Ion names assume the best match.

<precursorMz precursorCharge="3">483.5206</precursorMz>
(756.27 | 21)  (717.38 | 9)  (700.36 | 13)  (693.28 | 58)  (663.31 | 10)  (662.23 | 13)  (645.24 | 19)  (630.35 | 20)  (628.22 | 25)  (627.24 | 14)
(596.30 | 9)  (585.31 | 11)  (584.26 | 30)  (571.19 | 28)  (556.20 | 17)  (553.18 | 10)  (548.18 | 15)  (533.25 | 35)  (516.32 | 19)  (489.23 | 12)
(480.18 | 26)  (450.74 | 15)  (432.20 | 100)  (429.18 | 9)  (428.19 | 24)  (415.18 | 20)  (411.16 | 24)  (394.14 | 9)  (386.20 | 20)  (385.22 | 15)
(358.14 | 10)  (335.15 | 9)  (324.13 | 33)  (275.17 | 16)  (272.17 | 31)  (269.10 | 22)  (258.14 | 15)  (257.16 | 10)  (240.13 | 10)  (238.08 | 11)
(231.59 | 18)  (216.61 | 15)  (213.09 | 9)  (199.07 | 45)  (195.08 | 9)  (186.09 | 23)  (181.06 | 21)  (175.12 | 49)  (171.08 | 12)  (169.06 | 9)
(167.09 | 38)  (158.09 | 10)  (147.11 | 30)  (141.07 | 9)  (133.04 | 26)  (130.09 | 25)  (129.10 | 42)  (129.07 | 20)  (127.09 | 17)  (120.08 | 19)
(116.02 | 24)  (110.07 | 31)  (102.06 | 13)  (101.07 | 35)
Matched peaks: y1 +R at 175.12, y2 +C(cam) at 335.15, y3 +P at 432.20, y3++ at 216.61, y4 +T at 533.25, y5 +C(cam) at 693.28, b2 +(cam)-HE at 324.13, b3 +S at 411.16, b4 +C(cam) at 571.19, b5 +G at 628.22, b6 +Q at 756.27, y1-NH3 at 158.09, y3-NH3 at 415.18, b4-H2O at 553.18, a1 at 167.09, Imm-Q at 101.07, Imm-E at 102.06, Imm-H at 110.07, Imm-C(cam) at 133.04
Top candidate: (cam)-HESC(cam)GQC(cam)TPC(cam)R - 50%; or H(cam)ESC(cam)GQC(cam)TPC(cam)R - 20%
Positional isomers that this scan does not fully resolve.
Measured neutral mass: 1447.540 Da

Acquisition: Material from Mus musculus was analysed. Cleaved with trypsin. Fragmentation by HCD; spectra measured on Q Exactive Plus.